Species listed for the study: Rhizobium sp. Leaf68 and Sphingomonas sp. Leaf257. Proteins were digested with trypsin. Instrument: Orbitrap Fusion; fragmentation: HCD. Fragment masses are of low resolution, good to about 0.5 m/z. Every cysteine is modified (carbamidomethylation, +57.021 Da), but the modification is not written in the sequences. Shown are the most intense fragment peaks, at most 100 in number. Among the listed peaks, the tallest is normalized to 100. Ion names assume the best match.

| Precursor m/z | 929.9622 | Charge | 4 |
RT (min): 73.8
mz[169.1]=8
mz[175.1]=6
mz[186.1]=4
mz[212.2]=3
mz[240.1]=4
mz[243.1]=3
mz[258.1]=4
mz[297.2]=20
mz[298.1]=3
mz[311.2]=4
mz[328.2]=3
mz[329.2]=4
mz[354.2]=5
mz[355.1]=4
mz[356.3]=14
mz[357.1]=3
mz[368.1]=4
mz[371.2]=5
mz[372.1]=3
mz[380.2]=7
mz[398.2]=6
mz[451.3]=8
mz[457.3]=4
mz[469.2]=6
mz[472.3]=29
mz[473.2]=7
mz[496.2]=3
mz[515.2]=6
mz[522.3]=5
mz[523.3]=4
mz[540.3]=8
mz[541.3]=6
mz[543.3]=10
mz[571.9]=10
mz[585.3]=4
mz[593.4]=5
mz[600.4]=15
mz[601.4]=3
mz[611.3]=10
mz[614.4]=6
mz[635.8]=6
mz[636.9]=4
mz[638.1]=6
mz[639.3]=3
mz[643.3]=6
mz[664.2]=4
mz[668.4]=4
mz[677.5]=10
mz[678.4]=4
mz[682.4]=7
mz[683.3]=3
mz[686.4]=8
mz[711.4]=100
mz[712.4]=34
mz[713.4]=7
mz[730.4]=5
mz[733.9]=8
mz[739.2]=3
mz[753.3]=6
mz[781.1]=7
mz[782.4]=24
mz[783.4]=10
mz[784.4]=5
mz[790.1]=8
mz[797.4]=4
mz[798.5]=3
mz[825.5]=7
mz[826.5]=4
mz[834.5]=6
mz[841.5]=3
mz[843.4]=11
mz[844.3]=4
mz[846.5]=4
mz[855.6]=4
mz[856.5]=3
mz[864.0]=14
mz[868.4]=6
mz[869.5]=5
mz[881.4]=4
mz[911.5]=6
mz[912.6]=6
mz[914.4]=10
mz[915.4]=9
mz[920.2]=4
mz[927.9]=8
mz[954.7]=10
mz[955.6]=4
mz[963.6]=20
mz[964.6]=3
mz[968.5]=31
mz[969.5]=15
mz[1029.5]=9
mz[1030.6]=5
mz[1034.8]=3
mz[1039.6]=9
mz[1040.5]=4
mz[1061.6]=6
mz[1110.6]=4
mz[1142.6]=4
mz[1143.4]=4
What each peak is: y1 at 175.1 | y7^2 at 356.3 | y4 at 472.3 | y4 13C at 473.2 | y5 at 543.3 | b10^2 at 571.9 | b11^2 at 600.4 | y6 at 614.4 | b5 at 643.3 | b13^2 at 686.4 | y7 at 711.4 | y7 13C at 712.4 | b6 at 730.4 | y8 at 782.4 | y8 13C at 783.4 | y17^2 at 790.1 | b7 at 843.4 | b7 13C at 844.3 | b16^2 at 864.0 | y9 at 911.5 | b8 at 914.4 | b17^2 at 927.9 | b18^2 at 963.6 | y10 at 968.5 | y10 13C at 969.5 | b9 at 1029.5 | b9 13C at 1030.6 | y11 at 1039.6 | y11 13C at 1040.5 | y12 at 1110.6 | b10 at 1142.6
Candidates, best first:
* [+42.0106]-SDNRQSLADLGATLNQQAAAAPAQTAAAGEAPAAPAER [0.99]
Mods: acetylation on the N-terminus; Theoretical neutral mass: 3715.8150 Da; Precursor error: +1.3 ppm; Intensity explained: 56%; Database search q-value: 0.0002; Protein match: Small ribosomal subunit protein uS9 (rpsI, A0A147JAZ4); Position in protein: 2-39; Measured neutral mass: 3715.820 Da; Residues whose order the peaks leave open: S1-Q5, A12-T13, L14-Q16, P22-A26, P35-E37